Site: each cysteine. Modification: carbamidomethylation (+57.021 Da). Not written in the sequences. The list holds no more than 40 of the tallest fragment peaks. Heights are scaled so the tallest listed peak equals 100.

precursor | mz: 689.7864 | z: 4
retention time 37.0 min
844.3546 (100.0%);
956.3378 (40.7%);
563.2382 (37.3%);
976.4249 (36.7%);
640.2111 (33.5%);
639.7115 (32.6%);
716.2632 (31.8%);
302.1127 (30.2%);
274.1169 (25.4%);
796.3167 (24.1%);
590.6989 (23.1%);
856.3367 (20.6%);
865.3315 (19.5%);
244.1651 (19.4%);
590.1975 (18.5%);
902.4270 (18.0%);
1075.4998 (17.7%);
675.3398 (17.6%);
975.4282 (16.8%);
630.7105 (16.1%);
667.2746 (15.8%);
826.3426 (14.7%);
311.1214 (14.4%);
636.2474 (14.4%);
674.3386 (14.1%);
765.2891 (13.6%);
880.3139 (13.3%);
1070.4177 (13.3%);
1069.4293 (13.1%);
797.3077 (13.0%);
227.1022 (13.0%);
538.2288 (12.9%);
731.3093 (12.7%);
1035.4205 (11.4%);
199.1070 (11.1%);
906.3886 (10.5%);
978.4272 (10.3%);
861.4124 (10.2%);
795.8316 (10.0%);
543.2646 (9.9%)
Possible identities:
* GDHLDEECLPEEGCATVKPSEHSC (probable, 90%)
Formula: C110H170N32O45S3 | Theoretical neutral mass: 2755.1160 Da | Precursor mass error: +0.2 ppm | Bonds covered: 9 of 23 | Protein match: MAX gene-associated protein (MGA, Q8IWI9) | Protein's organism: Homo sapiens | Measured neutral mass: 2755.116 Da | Order taken from the database: G1-D5, E12-V17, P19-C24
Marked peaks:
y7 844.3546
b8 956.3378
y15 3+ 563.2382
y6 716.2632
b7 796.3167
b6 667.2746
y7-H2O 826.3426
b9 1069.4293
b5 538.2288
y13 2+ 731.3093
y14 2+ 795.8316

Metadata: The biological source of the sample is Homo sapiens. The spectra were recorded with HCD fragmentation.